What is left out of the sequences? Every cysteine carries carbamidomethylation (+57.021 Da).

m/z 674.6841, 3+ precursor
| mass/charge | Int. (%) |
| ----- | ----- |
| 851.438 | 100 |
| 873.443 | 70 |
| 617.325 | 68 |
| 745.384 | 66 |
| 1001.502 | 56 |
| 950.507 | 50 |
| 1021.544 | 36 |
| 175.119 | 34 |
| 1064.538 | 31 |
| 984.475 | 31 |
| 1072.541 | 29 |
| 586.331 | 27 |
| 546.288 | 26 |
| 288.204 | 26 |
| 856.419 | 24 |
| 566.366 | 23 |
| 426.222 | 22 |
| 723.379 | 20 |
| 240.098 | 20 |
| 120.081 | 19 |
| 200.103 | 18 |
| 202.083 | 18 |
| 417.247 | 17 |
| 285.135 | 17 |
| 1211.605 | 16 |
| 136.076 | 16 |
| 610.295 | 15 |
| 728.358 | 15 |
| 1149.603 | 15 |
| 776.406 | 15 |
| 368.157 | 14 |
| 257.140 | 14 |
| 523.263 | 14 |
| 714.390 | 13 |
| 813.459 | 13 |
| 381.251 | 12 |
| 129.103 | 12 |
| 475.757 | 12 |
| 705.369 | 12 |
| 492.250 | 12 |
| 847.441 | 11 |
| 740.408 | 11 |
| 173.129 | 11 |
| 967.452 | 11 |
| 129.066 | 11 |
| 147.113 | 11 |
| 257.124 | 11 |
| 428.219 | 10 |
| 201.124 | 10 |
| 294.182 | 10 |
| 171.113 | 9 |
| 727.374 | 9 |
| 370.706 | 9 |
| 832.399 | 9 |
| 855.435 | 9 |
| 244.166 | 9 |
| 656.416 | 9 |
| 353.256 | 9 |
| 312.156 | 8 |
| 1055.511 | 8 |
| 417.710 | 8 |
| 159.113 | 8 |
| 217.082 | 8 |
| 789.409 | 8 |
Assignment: SNLAHSLQVAQQQAEELR
Match confidence: 99%
Modifications: none; Chemical formula: C84H140N28O30; Mass error: +0.7 ppm; Matched intensity: 69%; Backbone bonds with an ion: 14 of 17; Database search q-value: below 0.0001; Measured neutral mass: 2021.030 Da; Residues whose order the peaks leave open: S1-N2, L3-H5
Fragment matches:
| m/z | ion |
|---|---|
| 175.119 | y1 |
| 288.204 | y2 |
| 417.247 | y3 |
| 546.288 | y4 |
| 617.325 | y5 |
| 745.384 | y6 |
| 873.443 | y7 |
| 1001.502 | y8 |
| 1072.541 | y9 |
| 202.083 | b2 |
| 523.263 | b5 |
| 610.295 | b6 |
| 723.379 | b7 |
| 851.438 | b8 |
| 426.222 | b8^2+ |
| 950.507 | b9 |
| 475.757 | b9^2+ |
| 1021.544 | b10 |
| 1149.603 | b11 |
| 727.374 | y6-18 |
| 728.358 | y6-17 |
| 855.435 | y7-18 |
| 856.419 | y7-17 |
| 428.219 | y7-18^2+ |
| 984.475 | y8-17 |
| 492.250 | y8-18^2+ |
| 1055.511 | y9-17 |
| 705.369 | b7-18 |
| 417.710 | b8-17^2+ |
| 171.113 | int(VA) |
| 173.129 | int(SL-28) |
| 200.103 | int(AQ) |
| 201.124 | int(SL) |
| 257.124 | int(QQ) |

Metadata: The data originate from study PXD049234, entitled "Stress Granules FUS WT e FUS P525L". The biological source of the sample is Homo sapiens. The protein sample was treated with trypsin for digestion. Mass spectrometer: Orbitrap Exploris 480. Fragmentation method: HCD.